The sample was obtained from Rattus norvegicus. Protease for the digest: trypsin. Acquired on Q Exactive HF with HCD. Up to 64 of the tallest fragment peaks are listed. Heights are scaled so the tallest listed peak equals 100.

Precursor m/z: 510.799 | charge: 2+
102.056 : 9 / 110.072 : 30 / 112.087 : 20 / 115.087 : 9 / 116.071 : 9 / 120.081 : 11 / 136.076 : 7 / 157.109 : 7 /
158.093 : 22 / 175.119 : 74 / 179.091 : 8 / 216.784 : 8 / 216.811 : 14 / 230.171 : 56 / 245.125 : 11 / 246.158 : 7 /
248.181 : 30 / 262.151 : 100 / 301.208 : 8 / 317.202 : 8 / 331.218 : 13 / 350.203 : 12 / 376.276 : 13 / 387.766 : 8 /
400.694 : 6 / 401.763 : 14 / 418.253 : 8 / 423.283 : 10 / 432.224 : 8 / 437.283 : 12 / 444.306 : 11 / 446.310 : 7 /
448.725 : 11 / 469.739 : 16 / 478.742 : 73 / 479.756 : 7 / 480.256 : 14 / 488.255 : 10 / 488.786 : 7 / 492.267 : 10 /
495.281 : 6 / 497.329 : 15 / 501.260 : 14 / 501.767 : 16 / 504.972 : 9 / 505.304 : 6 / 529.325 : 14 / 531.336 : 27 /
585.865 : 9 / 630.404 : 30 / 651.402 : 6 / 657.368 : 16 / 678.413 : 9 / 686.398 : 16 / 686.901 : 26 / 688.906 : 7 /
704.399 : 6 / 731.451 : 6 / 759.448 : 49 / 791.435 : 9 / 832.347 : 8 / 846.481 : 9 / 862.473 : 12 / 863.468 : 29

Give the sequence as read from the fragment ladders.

The uncharged mass of the precursor at m/z 510.799 (2+) is 1019.583 Da.

y ladder from the C-terminus, baseline water + proton = 19.018:
y1 175.119: +156.101 = R
y2 262.151: +87.032 = S
y? 704.399: +442.248 = unidentified residues
Intact peptide (MH+) less the final y ion: 316.19 = S with the terminal +229.16

Stepping through the b ions from the N-terminus, beginning from a proton (1.007):
b1 317.202: +316.195 = S with the terminal +229.16
b2 418.253: +101.051 = T
b3 531.336: +113.083 = L/I
b4 630.404: +99.068 = V
b5 759.448: +129.044 = E
b6 846.481: +87.033 = S
Last b ion to whole peptide (MH+, less water): 156.10 = R

Peptide match (+229.16)-STLVESR; calc. mass 1019.581 Da. The ladders do not distinguish L from I.

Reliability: 99%
Fragment assignments:
m/z 102.06: Imm-E
m/z 112.09: Imm-R-NH3
m/z 157.11: y(1)-H2O
m/z 158.09: y(1)-NH3
m/z 175.12: y(1)
m/z 230.17: tag ion
m/z 245.13: y(2)-NH3
m/z 262.15: y(2)
m/z 317.20: b(1)
m/z 418.25: b(2)
m/z 531.34: b(3)
m/z 630.40: b(4)
m/z 704.40: y(6)
m/z 731.45: a(5)
m/z 759.45: b(5)
m/z 846.48: b(6)